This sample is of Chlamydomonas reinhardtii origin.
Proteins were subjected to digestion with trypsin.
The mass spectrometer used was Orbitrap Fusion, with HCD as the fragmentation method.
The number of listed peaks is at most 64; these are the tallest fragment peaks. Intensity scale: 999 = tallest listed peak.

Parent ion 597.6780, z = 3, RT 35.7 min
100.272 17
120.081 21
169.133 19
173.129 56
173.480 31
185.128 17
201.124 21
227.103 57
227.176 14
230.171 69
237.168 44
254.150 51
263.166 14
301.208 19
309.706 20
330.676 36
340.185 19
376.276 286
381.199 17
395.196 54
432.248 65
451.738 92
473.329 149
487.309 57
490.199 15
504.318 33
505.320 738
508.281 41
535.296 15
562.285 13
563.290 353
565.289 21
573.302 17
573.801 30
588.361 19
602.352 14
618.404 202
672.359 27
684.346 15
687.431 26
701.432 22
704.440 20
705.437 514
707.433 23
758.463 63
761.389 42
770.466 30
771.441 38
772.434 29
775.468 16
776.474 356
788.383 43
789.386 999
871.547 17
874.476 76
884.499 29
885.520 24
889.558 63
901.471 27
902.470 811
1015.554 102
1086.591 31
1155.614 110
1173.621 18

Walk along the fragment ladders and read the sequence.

Since the precursor at m/z 597.6780 has charge 3+, its neutral mass is 1790.012 Da.

y-ion ladder, read starting at the C-terminus, from H2O plus a proton (19.018):
y1 376.276: +357.258 = K(+229.16)
y2 505.320: +129.044 = E
y3 618.404: +113.084 = L/I
y4 705.437: +87.033 = S
y5 776.474: +71.037 = A
y6 889.558: +113.084 = L/I
Step from the last y ion to MH+: 901.46 = a gap (residues unknown)

b ladder from the N-terminus, baseline proton = 1.007:
b1 301.208: +300.201 = A with the terminal +229.16
b2 432.248: +131.040 = M
b3 563.290: +131.042 = M
b5 789.386: +226.096 = tentatively E + P, order unknown
b6 902.470: +113.084 = L/I
b7 1015.554: +113.084 = L/I
b8 1086.591: +71.037 = A
b9 1173.621: +87.030 = S
Gap from the last b ion to MH+ - H2O: 599.39 = a gap (residues unknown)

These singly charged ions give only part of the sequence: [TMT6plex]-AMM{226.096}LLASLEK[TMT6plex]. Any L could be I.

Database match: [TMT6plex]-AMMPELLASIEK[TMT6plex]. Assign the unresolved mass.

- PE: calculated 226.095, observed 226.096
Its calculated mass is 1790.009 Da, and the precursor gives 1790.012.

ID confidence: confident, 99%
Ions assigned:
| m/z | ion |
|---|---|
| 173.129 | SI-CO internal |
| 185.128 | LA internal |
| 201.124 | SI internal |
| 227.103 | PE internal |
| 227.176 | LL internal |
| 230.171 | whole tag |
| 301.208 | b1 |
| 309.706 | y3++ |
| 340.185 | PEL internal |
| 376.276 | y1 |
| 432.248 | b2 |
| 487.309 | y2-H2O |
| 505.320 | y2 |
| 535.296 | a3 |
| 563.290 | b3 |
| 618.404 | y3 |
| 687.431 | y4-H2O |
| 705.437 | y4 |
| 758.463 | y5-H2O |
| 761.389 | a5 |
| 776.474 | y5 |
| 789.386 | b5 |
| 871.547 | y6-H2O |
| 874.476 | a6 |
| 889.558 | y6 |
| 902.470 | b6 |
| 1015.554 | b7 |
| 1086.591 | b8 |
| 1155.614 | b9-H2O |
| 1173.621 | b9 |